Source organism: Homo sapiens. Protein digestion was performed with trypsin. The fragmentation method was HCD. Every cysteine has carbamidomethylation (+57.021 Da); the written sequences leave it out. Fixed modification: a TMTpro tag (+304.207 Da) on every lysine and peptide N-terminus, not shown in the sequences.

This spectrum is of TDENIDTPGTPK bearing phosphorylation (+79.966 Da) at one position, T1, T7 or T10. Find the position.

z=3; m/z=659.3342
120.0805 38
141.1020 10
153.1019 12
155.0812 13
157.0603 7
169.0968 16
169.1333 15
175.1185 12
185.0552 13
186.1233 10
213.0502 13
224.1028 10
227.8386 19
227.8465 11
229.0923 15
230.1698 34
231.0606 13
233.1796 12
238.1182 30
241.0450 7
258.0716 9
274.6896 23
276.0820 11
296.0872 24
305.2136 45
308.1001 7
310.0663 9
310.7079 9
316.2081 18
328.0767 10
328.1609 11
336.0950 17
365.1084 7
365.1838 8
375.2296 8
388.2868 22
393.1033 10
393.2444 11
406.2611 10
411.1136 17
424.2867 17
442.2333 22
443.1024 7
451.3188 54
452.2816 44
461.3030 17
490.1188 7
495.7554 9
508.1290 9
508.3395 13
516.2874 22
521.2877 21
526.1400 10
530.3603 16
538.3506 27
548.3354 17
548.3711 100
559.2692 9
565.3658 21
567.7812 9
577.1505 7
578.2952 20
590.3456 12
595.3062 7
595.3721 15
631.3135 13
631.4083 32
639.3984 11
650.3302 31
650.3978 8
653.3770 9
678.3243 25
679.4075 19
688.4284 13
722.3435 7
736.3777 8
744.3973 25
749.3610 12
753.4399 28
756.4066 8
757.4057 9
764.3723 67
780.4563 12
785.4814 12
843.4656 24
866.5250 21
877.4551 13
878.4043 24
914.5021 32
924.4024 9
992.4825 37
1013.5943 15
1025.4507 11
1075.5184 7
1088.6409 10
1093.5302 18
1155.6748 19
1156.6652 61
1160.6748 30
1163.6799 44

Site assignment: T10 (TDENIDTPGT(ph)PK). The modification must be on T10, not on T7, to fit y5 2+ at 442.2333 and b7 at 1093.5302. Judged by b3 at 650.3302, b4 at 764.3723 and b6 at 992.4825, the fit is to T10 and not to T1.

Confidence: 99%
Annotation:
ion	m/z
y2 2+	274.6896
tag ion	305.2136
y3-H3PO4 2+	316.2081
internal-PGT(ph)	336.0950
y5-H3PO4 2+	393.2444
b1	406.2611
y5 2+	442.2333
y1	451.3188
b2	521.2877
y2-H2O	530.3603
y2	548.3711
y3-H3PO4	631.4083
b3	650.3302
y4-H3PO4	688.4284
a4	736.3777
b4	764.3723
y5-H3PO4	785.4814
b5	877.4551
b6	992.4825
b7-H2O	1075.5184
b7	1093.5302